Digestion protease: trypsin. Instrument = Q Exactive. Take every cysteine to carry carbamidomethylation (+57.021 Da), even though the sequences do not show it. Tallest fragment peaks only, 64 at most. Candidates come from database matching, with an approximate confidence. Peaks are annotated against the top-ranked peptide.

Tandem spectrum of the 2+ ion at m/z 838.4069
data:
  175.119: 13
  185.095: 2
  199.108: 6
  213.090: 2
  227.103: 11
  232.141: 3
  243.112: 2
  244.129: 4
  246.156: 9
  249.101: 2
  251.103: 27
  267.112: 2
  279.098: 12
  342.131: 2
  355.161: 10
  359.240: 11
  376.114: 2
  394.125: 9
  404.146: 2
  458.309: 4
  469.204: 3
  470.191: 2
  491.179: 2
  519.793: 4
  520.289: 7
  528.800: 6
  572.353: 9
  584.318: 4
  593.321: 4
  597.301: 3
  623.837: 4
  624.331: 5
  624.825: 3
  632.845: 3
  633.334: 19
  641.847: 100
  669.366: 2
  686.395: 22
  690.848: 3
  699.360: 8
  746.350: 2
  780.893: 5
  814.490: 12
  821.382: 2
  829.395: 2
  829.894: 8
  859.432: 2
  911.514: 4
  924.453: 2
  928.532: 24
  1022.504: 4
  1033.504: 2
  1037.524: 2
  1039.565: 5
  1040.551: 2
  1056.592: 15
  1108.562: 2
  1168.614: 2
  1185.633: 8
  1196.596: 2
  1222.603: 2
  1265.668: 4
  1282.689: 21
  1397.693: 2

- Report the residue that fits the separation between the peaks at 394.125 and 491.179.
  Observed difference: 97.054. Matching residue: proline (P). Residue mass: 97.053.

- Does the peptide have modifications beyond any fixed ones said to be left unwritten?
  Modifications to report: none.

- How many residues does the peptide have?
  14 residues.

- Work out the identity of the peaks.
  175.119,y1
246.156,y2
359.240,y3
458.309,y4
572.353,y5
686.395,y6
814.490,y7
928.532,y8
1056.592,y9
528.800,y9++
1185.633,y10
593.321,y10++
1282.689,y11
641.847,y11++
699.360,y12++
780.893,y13++
279.098,b2
394.125,b3
491.179,b4
669.366,y6-NH3
911.514,y8-NH3
1039.565,y9-NH3
520.289,y9-NH3++
1168.614,y10-NH3
584.318,y10-H2O++
1265.668,y11-NH3
632.845,y11-H2O++
633.334,y11-NH3++
690.848,y12-NH3++
376.114,b3-H2O
251.103,a2
829.395,p-H2O++
829.894,p-NH3++
199.108,int. PE-CO
227.103,int. PE
342.131,int. DPE
355.161,int. PEQ
469.204,int. PEQN
470.191,int. DPEQ
597.301,int. PEQNK

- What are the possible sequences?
  DYDPEQNKNNVLAR (confidence 0.99)

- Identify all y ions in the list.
  y1, y2, y3, y4, y5, y6, y7, y8, y9, y10, y11, y12 and y13.